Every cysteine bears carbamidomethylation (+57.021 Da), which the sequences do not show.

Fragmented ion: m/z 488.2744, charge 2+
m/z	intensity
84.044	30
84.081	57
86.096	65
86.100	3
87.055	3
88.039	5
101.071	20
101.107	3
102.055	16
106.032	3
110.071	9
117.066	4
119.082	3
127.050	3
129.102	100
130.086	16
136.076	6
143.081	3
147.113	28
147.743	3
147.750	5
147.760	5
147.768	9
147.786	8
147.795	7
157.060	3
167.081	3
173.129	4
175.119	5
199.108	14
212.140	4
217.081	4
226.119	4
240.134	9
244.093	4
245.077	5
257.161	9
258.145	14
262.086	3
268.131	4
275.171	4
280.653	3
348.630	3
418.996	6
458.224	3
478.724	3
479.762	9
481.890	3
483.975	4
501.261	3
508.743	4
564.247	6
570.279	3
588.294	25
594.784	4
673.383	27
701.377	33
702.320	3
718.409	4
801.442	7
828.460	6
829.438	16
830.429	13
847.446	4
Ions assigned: none
Top candidate: none found
Neutral mass: 974.534 Da

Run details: Sample species: Borreliella burgdorferi. The sample: run type: fraction series; strain: B31-5A4; extract: total proteome, high pH reversed-phase fractionation; fraction: fraction 8.